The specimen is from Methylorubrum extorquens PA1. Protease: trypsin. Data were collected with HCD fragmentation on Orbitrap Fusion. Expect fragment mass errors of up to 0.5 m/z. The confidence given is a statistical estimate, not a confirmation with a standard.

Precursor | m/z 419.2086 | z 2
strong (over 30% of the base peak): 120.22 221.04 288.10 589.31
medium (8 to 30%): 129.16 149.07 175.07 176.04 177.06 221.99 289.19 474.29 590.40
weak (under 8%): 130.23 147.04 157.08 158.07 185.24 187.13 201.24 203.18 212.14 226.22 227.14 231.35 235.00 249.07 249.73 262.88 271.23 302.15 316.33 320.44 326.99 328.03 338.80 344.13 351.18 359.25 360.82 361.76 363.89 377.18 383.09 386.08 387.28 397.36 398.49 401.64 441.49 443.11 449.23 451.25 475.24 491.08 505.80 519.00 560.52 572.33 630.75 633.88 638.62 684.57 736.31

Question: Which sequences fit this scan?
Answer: TFDADLR
ID confidence: 98%
Could also be: none in contention

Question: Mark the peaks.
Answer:
imm(F) 120.22
y1-H2O 157.08
y1-NH3 158.07
y1 175.07
a2 221.04
b2 249.07
y2 288.10
y4 474.29
y4 iso1 475.24
y5 589.31
y5 iso1 590.40
y6 736.31

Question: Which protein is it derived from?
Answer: Amidohydrolase (KEC54_24150, A0AAX3WFU3), residues 259 to 265 (shared; other genes: 2).

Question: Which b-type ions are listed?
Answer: b2.

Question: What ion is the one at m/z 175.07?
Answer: Ion y1 is the peak at m/z 175.07: the last residue (R), charge 1+.